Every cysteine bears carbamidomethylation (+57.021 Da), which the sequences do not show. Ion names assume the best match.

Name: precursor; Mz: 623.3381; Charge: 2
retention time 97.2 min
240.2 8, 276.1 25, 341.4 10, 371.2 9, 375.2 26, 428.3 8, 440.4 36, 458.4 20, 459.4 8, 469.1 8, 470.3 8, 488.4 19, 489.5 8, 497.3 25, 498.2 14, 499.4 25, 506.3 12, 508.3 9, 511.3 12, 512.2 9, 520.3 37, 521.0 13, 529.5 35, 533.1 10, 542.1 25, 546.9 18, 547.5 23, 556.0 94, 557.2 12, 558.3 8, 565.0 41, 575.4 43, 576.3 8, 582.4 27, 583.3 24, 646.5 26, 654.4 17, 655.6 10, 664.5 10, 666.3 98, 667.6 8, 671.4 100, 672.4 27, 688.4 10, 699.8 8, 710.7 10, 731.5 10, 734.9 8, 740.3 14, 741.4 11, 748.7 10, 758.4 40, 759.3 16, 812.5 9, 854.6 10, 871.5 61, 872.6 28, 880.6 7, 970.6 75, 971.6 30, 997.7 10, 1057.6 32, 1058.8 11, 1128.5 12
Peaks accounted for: 276.1 = y3 | 375.2 = y4 | 469.1 = b4-H2O | 470.3 = b4-NH3 or y5-H2O | 488.4 = y5 | 489.5 = y5 M+1 | 529.5 = b10²⁺ | 565.0 = b11²⁺ | 575.4 = y6 | 576.3 = y6 M+1 | 582.4 = b5-H2O | 646.5 = y7 | 654.4 = b6-NH3 | 671.4 = b6 | 672.4 = b6 M+1 | 740.3 = b7-H2O | 758.4 = b7 | 759.3 = b7 M+1 | 871.5 = b8 | 872.6 = b8 M+1 | 970.6 = b9 | 971.6 = b9 M+1 | 1057.6 = b10 | 1058.8 = b10 M+1 | 1128.5 = b11
Leading candidate: DKNELASIVSAV
Estimated confidence: 0.99
Molecular formula: C53H92N14O20; Theoretical neutral mass: 1244.6612 Da; Share of listed intensity explained: 51%; Bond coverage: 7 of 11; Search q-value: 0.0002; From protein: Large ribosomal subunit protein eL8 (rpl8, O13672); Species: Schizosaccharomyces pombe; Measured neutral mass: 1244.662 Da; Order not fixed by the main ion series: D1-L5

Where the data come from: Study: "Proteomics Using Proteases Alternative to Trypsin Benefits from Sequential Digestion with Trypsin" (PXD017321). Sample from Schizosaccharomyces pombe OY26. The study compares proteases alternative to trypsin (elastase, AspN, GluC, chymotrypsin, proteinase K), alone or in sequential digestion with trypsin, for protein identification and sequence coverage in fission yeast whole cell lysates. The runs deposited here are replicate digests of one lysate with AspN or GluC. Conditions of this sample: strain: oy26; material: whole cell lysate; extract: in-gel digest with AspN. Enzyme: Asp-N. Data were collected with CID fragmentation on LTQ Orbitrap Elite. Low-resolution MS/MS; allow 0.5 m/z on fragment masses.